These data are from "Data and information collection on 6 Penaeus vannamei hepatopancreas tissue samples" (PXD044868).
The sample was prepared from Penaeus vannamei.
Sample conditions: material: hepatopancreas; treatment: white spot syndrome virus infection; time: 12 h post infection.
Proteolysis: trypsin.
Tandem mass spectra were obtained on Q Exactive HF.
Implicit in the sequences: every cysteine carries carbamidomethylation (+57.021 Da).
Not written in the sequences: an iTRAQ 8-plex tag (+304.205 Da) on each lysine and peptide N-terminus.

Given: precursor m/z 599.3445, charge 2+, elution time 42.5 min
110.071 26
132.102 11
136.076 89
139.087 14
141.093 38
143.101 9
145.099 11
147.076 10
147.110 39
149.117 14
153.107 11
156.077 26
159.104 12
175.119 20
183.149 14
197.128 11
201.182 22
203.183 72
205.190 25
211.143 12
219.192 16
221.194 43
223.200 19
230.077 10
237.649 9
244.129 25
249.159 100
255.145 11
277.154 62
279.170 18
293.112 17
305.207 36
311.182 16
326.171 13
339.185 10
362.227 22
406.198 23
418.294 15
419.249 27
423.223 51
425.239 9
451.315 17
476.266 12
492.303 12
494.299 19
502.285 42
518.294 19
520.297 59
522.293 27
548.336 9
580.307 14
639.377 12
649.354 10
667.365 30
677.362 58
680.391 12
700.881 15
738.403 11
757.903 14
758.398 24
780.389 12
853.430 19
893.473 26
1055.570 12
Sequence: LFDETIR
ID confidence: probable, 90%
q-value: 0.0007; Source protein: Protein tweety homolog (C7M84_009755, A0A423T620); Protein positions: 155-161; Precursor neutral mass: 1196.674 Da; Residues the ladder does not order: F2-D3, E4-I6
Peak annotations: 175.119 y1, 418.294 b1, 518.294 y4, 680.391 b3, 780.389 y6